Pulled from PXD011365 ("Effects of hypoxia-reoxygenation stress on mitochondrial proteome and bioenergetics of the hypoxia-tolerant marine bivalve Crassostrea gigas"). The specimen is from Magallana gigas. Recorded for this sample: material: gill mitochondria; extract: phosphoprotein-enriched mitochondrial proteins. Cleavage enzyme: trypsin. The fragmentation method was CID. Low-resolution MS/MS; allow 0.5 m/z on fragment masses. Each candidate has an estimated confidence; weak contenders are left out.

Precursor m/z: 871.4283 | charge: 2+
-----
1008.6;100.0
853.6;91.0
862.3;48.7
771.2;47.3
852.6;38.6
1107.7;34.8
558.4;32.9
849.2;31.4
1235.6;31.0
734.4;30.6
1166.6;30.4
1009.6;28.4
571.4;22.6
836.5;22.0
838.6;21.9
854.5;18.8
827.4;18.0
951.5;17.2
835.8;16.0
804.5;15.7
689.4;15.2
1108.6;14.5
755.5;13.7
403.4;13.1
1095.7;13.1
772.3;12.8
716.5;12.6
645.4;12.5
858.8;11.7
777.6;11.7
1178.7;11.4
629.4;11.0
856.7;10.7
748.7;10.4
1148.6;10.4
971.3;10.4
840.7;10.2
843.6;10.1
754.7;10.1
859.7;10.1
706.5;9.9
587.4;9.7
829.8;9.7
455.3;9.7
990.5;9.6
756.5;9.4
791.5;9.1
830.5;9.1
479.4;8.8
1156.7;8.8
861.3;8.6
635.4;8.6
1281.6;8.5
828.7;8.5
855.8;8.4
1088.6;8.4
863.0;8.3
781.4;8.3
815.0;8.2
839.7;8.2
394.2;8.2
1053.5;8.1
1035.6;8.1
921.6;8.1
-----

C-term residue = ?
Arginine, i.e. R.

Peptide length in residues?
16 residues in total.

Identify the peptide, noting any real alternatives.
AFEIWSGLGM[+15.9949]TTTGVR
Match confidence: 99%

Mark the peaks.
781.4 is y7; 838.6 is y8; 951.5 is y9; 1008.6 is y10; 1095.7 is y11; 1281.6 is y12; 734.4 is b6; 791.5 is b7; 990.5 is y10-H2O; 629.4 is b5-H2O; 716.5 is b6-H2O; 706.5 is a6; 862.3 is prec-H2O++; 839.7 is y8 iso1; 1009.6 is y10 iso1

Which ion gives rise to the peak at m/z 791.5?
m/z 791.5 = b7; the first 7 residues (AFEIWSG), charge 1+.

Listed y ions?
y7, y8, y9, y10, y11 and y12.

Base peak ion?
m/z 1008.6 corresponds to y10, i.e. the last 10 residues (GLGMTTTGVR), charge 1+.